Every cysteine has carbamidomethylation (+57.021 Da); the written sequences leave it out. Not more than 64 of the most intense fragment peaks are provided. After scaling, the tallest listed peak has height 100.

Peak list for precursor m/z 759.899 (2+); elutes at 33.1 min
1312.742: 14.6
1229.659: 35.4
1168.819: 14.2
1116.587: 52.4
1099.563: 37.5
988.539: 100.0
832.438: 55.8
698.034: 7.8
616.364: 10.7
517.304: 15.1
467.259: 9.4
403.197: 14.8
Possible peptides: {"AAM[+15.9949]LQGVSEVAEAVK": "fairly high, 90%"}
Precursor neutral mass: 1517.783 Da
Peak labels:
  517.304 y5
  616.364 y6 +V
  832.438 y8 +SE
  988.539 y10 +GV
  1116.587 y11 +Q
  1229.659 y12 +L
  403.197 b4
  1099.563 y11-NH3
  467.259 b5-CH4SO

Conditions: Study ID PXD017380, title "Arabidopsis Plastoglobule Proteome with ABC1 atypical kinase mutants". Sample source (organism): Arabidopsis thaliana. Experimental condition: strain: Col-0; time: 2.5 weeks growth; medium: soil, 16 hour photoperiod. Protease used: trypsin. What were the spectra measured on? Q Exactive.